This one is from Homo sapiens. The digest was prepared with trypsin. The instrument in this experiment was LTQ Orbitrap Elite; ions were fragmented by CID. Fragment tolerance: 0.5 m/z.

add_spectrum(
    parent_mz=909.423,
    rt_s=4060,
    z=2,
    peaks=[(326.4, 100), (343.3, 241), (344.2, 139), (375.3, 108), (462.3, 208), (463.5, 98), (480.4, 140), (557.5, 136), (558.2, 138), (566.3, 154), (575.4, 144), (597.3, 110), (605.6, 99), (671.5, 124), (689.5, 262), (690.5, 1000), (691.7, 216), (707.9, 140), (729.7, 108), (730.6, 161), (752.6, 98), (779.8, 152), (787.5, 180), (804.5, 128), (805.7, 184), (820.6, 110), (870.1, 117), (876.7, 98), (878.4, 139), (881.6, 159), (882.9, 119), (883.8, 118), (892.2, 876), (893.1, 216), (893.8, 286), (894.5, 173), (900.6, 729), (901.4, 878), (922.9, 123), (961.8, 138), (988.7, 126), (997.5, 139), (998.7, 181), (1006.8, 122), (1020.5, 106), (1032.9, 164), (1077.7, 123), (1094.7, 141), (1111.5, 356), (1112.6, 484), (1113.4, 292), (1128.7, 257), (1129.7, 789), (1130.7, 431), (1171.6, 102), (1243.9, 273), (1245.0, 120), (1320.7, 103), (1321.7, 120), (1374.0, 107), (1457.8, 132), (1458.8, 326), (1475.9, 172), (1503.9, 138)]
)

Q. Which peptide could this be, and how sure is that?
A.
#1 QWMENPNNNPIHPNL, probability 99%

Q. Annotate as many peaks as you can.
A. 326.4 y3-NH3, 343.3 y3, 463.5 y4-NH3, 480.4 y4, 557.5 b4-H2O, 575.4 b4, 671.5 b5-H2O, 689.5 b5, 690.5 y6, 691.7 y6 isotope, 752.6 y13^2+, 804.5 y7, 997.5 b8-NH3, 1032.9 y9, 1111.5 b9-NH3, 1128.7 b9, 1129.7 y10, 1130.7 y10 isotope, 1243.9 y11, 1245.0 y11 isotope, 1320.7 b11-H2O, 1321.7 b11-NH3, 1457.8 b12-H2O, 1458.8 b12-NH3, 1475.9 b12, 1503.9 y13

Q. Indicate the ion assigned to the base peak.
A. m/z 690.5, ion y6, the last 6 residues (PIHPNL), charge 1+.

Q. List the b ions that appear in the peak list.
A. b4, b5, b9 and b12.